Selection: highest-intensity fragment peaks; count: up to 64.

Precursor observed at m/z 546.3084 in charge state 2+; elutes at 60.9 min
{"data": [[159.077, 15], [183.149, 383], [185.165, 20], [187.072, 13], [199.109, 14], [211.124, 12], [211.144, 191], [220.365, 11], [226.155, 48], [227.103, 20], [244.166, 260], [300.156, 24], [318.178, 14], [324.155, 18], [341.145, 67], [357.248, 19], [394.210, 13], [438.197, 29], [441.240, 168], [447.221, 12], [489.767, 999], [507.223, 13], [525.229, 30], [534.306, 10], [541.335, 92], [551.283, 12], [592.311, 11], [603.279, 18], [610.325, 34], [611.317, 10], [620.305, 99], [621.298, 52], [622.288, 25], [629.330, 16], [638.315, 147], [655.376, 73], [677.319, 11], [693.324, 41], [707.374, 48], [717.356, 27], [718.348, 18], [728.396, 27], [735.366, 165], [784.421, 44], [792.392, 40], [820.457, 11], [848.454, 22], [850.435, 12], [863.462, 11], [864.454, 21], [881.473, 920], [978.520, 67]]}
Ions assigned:
244.17: y2 +PK
357.25: y3 +L
541.34: y5 +PS
655.38: y6 +N
784.42: y7 +E
881.47: y8 +P
441.24: y8++
978.52: y9 +P
489.77: y9++
211.14: b2 +LP
551.28: b5 +PEN
735.37: b7 +PS
848.45: b8 +L
226.16: y2-H2O
863.46: y8-H2O
864.45: y8-NH3
717.36: b7-H2O
718.35: b7-NH3
183.15: a2
707.37: a7
820.46: a8
199.11: int PE-CO
227.10: int PE
324.16: int PPE
341.15: int PEN
438.20: int PPEN
525.23: int PENPS
638.32: int PENPSL
Candidates:
1. LPPENPSLPK (confidence 0.99)
Elemental formula: C50H82N12O15
Calculated mass: 1090.6023 Da
Mass error: -0.0 ppm
Organism: Aquifex aeolicus
Measured neutral mass: 1090.602 Da
Stretches of unproven order: P6-S7, P9-K10

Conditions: The specimen is from Aquifex aeolicus. Sample conditions: strain: VF5; material: cells; medium: SME mineral medium with H2/CO2 and thiosulfate; time: late exponential phase; extract: soluble fraction. Proteins were cut into peptides with trypsin. Mass spectrometer: Q Exactive. Fragmentation method: HCD.